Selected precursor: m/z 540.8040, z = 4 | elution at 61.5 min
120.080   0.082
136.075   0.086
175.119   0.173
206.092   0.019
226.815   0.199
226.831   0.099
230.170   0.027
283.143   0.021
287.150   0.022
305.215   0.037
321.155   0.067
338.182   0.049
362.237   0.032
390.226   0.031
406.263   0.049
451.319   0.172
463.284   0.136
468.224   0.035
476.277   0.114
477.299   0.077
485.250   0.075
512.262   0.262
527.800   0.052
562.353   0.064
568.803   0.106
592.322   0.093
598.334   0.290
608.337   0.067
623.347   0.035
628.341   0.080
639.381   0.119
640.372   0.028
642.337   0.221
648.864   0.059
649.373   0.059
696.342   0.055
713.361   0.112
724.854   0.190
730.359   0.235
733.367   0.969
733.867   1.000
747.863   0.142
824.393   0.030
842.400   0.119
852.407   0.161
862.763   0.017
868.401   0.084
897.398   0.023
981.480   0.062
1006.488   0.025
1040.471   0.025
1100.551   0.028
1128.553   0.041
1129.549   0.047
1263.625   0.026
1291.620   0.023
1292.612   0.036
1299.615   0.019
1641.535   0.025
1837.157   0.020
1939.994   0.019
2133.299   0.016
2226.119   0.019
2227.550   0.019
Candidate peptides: {"[TMTpro]-TGVSNTLENEFK[TMTpro]GR": "probable, 90%"}
Molecular formula: C81[13C]14H156N22[15N]4O30
Calculated monoisotopic mass: 2159.1832 Da
Precursor mass error: +1.7 ppm
Peak annotations:
- imm F, 120.080
- y1, 175.119
- intact tag, 305.215
- b1, 406.263
- b2, 463.284
- y6²⁺, 527.800
- b3, 562.353
- y7²⁺, 592.322
- y8²⁺, 648.864
Apparently also in the isolation window: [TMTpro]-GNFREDLFYR [z=3] - y2 338.182, b2 476.277, y3 485.250, y4 598.334, b3 623.347, y5 713.361, y6 842.400

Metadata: Digestion protease: trypsin. The instrument was Orbitrap Fusion Lumos.